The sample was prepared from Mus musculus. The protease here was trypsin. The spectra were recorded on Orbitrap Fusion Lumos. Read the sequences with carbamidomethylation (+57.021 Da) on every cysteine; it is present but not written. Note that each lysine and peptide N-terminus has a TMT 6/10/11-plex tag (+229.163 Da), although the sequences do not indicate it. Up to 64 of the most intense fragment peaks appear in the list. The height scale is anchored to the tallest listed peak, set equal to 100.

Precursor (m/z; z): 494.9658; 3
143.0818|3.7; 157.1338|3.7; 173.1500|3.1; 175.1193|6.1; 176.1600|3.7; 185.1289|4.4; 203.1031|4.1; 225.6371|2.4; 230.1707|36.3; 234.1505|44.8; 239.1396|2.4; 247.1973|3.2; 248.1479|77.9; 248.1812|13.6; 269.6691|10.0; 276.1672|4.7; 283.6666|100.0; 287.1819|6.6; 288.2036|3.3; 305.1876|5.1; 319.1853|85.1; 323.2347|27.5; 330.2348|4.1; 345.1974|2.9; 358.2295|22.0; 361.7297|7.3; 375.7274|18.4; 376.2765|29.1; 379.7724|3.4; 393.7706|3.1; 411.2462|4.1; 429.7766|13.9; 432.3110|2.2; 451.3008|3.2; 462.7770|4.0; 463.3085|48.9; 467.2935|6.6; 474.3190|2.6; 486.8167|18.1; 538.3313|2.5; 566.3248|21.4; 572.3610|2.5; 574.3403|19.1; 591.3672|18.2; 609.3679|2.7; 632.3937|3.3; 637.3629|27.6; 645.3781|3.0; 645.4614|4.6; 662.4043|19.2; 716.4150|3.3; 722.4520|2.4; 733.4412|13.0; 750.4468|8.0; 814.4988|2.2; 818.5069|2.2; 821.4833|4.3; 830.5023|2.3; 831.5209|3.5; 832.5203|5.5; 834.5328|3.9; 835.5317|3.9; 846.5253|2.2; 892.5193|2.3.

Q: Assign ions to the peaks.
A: int AA = 143.0818, int AL-CO = 157.1338, int AL = 185.1289, tag ion = 230.1707, b2-H2O(2+) = 239.1396, b2(2+) = 248.1479, b3(2+) = 283.6666, y3-H2O(2+) = 287.1819, b4(2+) = 319.1853, a1 = 330.2348, b1 = 358.2295, b5(2+) = 375.7274, y1 = 376.2765, b6(2+) = 411.2462, y2 = 463.3085, a2 = 467.2935, a3 = 538.3313, b3 = 566.3248, y3-NH3 = 574.3403, y3 = 591.3672, a4 = 609.3679, b4 = 637.3629, y4-NH3 = 645.3781, y4 = 662.4043, y5-NH3 = 716.4150, a5 = 722.4520, y5 = 733.4412, b5 = 750.4468, b6 = 821.4833, y6 = 846.5253, b7 = 892.5193

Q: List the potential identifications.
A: QHAALAAQSK
Estimated confidence: confident, 99%

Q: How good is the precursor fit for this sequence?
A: The deviation from the calculated m/z of 494.9646 is +2.4 ppm.

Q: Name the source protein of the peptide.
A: Actin-binding LIM protein 1 (Ablim1, Q8K4G5), residues 614 to 623.

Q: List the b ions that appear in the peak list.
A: b1, b2, b3, b4, b5, b6 and b7.

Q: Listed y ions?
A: y1, y2, y3, y4, y5 and y6.